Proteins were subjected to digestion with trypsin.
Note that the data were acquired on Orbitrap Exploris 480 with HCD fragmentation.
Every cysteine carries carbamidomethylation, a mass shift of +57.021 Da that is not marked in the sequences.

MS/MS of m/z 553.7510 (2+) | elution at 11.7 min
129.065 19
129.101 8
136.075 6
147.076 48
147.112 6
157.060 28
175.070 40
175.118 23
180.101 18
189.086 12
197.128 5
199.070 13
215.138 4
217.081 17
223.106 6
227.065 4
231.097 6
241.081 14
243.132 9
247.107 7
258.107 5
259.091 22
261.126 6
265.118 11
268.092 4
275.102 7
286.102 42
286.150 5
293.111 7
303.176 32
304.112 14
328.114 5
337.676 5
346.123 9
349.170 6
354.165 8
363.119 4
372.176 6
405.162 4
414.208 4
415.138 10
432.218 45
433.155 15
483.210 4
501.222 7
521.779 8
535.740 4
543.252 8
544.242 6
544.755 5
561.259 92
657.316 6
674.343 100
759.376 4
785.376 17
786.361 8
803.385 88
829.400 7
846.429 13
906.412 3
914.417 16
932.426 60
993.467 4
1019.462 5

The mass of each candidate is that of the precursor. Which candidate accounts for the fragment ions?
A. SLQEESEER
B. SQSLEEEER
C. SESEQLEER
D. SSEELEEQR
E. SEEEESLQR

D fits best. The b and y ion matches total 2 for A, 2 for B, 8 for C, 12 for D and 5 for E.

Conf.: 99%
Fragment assignments: y1 +R at 175.12, y2 +Q at 303.18, y3 +E at 432.22, y4 +E at 561.26, y5 +L at 674.34, y5^2 at 337.68, y6 +E at 803.39, y7 +E at 932.43, y8 +S at 1019.46, b2 +SS at 175.07, b3 +E at 304.11, b4 +E at 433.16, y2-NH3 at 286.15, y3-H2O at 414.21, y4-H2O at 543.25, y5-NH3 at 657.32, y6-H2O at 785.38, y6-NH3 at 786.36, y7-H2O at 914.42, y8-H2O^2 at 501.22, b2-H2O at 157.06, b3-H2O at 286.10, a2 at 147.08, a4 at 405.16, internal SE-CO at 189.09, internal SE-H2O at 199.07, internal EL-CO at 215.14, internal SE at 217.08, internal EE-CO at 231.10, internal EE-H2O at 241.08, internal EL at 243.13, internal EQ at 258.11, internal EE at 259.09, internal SEE-H2O at 328.11, internal SEE at 346.12, internal EEL-H2O at 354.17, internal EEL at 372.18